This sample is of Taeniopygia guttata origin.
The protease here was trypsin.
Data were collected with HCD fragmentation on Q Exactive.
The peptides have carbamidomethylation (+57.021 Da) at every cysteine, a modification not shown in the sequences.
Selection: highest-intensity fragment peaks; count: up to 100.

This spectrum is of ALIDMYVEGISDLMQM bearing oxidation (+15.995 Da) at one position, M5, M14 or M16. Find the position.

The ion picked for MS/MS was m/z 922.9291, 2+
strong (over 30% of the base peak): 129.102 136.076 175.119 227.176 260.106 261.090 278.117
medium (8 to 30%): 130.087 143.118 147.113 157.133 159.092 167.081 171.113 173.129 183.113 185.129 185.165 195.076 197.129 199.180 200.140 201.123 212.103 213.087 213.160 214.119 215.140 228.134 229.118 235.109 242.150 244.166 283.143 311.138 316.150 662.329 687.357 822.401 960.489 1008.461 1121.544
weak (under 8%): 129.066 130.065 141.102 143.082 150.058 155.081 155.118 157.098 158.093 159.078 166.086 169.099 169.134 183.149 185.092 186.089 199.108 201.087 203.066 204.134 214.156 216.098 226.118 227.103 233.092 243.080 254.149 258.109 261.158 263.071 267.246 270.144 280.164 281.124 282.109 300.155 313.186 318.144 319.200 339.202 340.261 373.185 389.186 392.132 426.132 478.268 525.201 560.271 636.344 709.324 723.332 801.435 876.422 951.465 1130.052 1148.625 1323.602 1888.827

The modification lies on M5, hence ALIDM(+15.99)YVEGISDLMQM. The fragment evidence, b(7) at 822.401, b(9) at 1008.461 and b(10) at 1121.544, agrees with M5 but not with M14. Modification at M5 explains y(2) at 278.117, b(7) at 822.401 and b(9) at 1008.461; modification at M16 does not.

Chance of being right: 99%
Labelled peaks:
  136.076 Imm-Y
  150.058 y(1)
  157.133 a(2)
  185.129 b(2)
  260.106 y(2)-H2O
  261.090 y(2)-NH3
  278.117 y(2)
  392.132 y(3)-NH3
  560.271 b(5)
  723.332 b(6)
  822.401 b(7)
  1008.461 b(9)
  1121.544 b(10)
  1323.602 b(12)